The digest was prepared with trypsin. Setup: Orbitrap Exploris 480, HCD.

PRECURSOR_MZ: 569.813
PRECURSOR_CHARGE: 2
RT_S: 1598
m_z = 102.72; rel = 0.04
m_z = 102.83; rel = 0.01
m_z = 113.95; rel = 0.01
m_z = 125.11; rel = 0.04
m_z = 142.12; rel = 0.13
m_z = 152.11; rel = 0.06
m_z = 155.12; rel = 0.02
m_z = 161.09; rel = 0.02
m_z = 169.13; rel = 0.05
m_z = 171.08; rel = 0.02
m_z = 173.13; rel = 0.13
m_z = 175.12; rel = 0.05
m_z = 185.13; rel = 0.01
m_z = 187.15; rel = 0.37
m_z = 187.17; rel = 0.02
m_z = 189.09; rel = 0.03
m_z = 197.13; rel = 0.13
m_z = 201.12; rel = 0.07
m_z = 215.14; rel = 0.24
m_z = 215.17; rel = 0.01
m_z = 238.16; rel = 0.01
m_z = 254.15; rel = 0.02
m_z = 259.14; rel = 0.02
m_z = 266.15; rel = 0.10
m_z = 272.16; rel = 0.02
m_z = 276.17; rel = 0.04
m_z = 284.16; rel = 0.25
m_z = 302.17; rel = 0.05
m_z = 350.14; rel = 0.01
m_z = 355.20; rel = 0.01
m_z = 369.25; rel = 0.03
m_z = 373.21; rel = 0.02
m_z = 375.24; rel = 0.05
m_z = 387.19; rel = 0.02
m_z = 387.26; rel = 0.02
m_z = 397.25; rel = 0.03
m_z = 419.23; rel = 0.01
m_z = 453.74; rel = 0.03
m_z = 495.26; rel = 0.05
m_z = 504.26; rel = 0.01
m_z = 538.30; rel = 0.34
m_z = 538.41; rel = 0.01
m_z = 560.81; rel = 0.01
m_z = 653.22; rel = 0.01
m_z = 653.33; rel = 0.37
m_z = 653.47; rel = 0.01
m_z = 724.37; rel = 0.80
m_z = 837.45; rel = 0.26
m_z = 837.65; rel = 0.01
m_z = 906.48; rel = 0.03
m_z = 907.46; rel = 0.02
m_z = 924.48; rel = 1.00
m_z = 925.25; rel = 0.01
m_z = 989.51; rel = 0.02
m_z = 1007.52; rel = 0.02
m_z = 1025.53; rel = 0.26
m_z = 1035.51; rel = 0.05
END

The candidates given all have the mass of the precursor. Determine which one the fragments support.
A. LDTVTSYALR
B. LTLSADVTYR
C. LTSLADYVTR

C fits best. Matching the b and y ions to the spectrum gives 2 for A, 7 for B and 12 for C.

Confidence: high
Annotated peaks: 161.09 int(TS-CO), 171.08 int(TS-H2O), 173.13 int(SL-CO), 175.12 y1, 185.13 int(LA), 187.15 a2, 189.09 int(TS), 197.13 b2-H2O, 201.12 int(SL), 215.14 b2, 254.15 int(SLA-H2O), 259.14 y2-NH3, 272.16 int(SLA), 276.17 y2, 284.16 b3-H2O, 302.17 b3, 350.14 int(ADY), 373.21 int(TSLA), 375.24 y3, 387.19 int(SLAD), 397.25 b4-H2O, 419.23 y7^2+, 453.74 y8-H2O^2+, 504.26 y9-H2O^2+, 538.30 y4, 560.81 p-H2O^2+, 653.33 y5, 724.37 y6, 837.45 y7, 906.48 y8-H2O, 907.46 y8-NH3, 924.48 y8, 1007.52 y9-H2O, 1025.53 y9